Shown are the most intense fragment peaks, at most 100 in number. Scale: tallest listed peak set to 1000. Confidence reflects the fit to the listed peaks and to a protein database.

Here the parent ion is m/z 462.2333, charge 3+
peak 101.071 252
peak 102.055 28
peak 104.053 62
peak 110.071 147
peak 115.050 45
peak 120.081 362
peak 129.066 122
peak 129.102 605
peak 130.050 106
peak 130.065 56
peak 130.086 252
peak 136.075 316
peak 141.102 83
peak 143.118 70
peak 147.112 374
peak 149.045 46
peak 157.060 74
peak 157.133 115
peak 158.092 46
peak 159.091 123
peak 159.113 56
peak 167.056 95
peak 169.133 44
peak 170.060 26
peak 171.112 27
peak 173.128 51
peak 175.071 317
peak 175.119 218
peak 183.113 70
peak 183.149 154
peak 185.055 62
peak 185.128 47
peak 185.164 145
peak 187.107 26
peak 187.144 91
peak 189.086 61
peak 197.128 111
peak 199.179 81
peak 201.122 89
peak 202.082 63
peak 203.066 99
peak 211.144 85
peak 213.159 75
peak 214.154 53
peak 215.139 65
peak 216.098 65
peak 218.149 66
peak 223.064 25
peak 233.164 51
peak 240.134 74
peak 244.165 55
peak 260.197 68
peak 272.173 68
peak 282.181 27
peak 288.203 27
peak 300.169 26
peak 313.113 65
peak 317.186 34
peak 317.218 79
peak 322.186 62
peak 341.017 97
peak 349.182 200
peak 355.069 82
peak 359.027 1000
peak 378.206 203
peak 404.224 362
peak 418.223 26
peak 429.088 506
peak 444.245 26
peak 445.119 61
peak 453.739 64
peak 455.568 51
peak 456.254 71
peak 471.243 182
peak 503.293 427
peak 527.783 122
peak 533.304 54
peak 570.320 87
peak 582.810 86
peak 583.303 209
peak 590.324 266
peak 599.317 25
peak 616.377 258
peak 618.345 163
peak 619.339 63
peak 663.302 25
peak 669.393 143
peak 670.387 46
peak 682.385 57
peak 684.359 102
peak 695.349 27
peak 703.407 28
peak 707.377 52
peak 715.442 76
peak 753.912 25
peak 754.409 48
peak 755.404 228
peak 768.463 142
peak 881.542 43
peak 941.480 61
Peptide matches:
1) DSQLWHDSVGIK [99%]
Modified residues: none | Formula: C61H93N17O20 | Precursor mass error: -0.1 ppm | Taxon: Nasonia vitripennis | Order taken from the database: D1-S2, D7-V9
Annotated peaks: y1 = 147.11, y2 = 260.20, y3 = 317.22, y3^2 = 159.11, y6 = 618.35, y7 = 755.40, y7^2 = 378.21, y8 = 941.48, y8^2 = 471.24, y9^2 = 527.78, b2 = 203.07, y1-H2O = 129.10, y1-NH3 = 130.09, y10-H2O^2 = 582.81, y10-NH3^2 = 583.30, b2-H2O = 185.06, b3-H2O = 313.11, a2 = 175.07, Q immonium = 101.07, H immonium = 110.07, W immonium = 159.09
Likely also present: VKLNDVVIVSAAR, 3+, precursor 461.95. Ions: y1 = 175.12, y4 = 404.22, y5 = 503.29, b5 = 570.32, y6 = 616.38, b6 = 669.39, y7 = 715.44, b7 = 768.46, b8 = 881.54

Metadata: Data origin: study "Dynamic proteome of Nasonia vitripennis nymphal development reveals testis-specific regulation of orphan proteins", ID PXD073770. Source species: Nasonia vitripennis. Digest: trypsin. Which instrument? Q Exactive HF.